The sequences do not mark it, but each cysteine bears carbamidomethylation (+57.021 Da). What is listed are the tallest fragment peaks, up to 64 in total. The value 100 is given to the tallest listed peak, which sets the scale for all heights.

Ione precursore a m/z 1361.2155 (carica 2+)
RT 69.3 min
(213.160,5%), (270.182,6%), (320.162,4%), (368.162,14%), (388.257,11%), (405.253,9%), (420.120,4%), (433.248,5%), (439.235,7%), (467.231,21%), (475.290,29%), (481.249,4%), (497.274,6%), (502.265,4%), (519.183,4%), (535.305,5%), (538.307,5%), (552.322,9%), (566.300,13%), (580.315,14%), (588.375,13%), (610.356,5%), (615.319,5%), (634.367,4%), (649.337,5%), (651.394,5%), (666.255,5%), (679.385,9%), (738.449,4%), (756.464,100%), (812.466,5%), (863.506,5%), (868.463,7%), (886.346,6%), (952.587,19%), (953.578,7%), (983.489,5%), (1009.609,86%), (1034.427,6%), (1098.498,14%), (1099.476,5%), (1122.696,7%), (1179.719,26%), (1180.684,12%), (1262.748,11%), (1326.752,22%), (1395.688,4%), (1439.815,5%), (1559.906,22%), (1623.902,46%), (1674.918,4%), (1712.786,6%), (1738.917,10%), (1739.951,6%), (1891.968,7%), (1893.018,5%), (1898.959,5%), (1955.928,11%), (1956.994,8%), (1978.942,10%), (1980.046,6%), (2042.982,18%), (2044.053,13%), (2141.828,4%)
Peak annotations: 388.257 y4; 475.290 y5; 588.375 y6; 756.464 y8; 952.587 y10; 1009.609 y11; 1122.696 y12; 1179.719 y13; 1326.752 y14; 812.466 y17++; 213.160 b2; 270.182 b3; 433.248 b4; 580.315 b5; 679.385 b6; 1098.498 b10; 738.449 y8-H2O; 1262.748 y14-CH4SO; 405.253 a4; 552.322 a5; 651.394 a6; 320.162 int. VGY; 368.162 int. GYF; 420.120 int. SGCD; 467.231 int. VGYF; 497.274 int. PAISGA; 615.319 int. PSIM[+15.9949]GI
Top candidate: IVGYFVSGCDPSIM[+15.9949]GIGPVPAISGALK
Reliability: firm, 99%
Modifications: oxidation on M14
Elemental formula: C123H197N29O36S2
Mass error: +9.1 ppm
Share of listed intensity explained: 61%
Taxon: Homo sapiens
Neutral mass: 2720.416 Da
Residues the ladder does not order: I1-V2, S7-D10, P11-I13, P18-V19, P20-A21, G24-K27

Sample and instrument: The sample originates from Homo sapiens. Recorded for this sample: material: kidney biopsy, formalin-fixed paraffin-embedded; clinical group: focal segmental glomerulosclerosis (children). The protein sample was treated with trypsin for digestion. MS2 spectra: HCD, acquired on Q Exactive HF.